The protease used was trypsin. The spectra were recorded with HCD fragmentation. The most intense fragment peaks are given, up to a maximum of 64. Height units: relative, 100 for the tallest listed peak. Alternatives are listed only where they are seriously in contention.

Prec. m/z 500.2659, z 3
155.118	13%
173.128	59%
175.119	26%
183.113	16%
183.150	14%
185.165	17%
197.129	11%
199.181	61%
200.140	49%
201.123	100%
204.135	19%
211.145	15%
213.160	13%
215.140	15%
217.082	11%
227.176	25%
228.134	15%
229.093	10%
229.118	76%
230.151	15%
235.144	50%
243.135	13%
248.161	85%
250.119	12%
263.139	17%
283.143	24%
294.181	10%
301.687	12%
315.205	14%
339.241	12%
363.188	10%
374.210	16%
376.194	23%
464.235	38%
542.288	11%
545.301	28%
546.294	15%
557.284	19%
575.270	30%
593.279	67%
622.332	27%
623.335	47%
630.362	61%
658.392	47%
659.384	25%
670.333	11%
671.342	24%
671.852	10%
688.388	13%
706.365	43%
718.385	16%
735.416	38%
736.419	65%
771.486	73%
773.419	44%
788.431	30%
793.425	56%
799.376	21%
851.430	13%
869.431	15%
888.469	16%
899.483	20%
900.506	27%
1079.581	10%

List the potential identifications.
1. SGFKPLYIETDTK (confident)

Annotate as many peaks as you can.
- 248.16: y(2)
- 363.19: y(3)
- 464.24: y(4)
- 593.28: y(5)
- 706.37: y(6)
- 869.43: y(7)
- 630.36: b(6)
- 793.43: b(7)
- 230.15: y(2)-H2O
- 575.27: y(5)-H2O
- 339.24: int KPL
- 374.21: int PLY

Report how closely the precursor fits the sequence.
Error in ppm: +2.9 (calculated m/z 500.2644).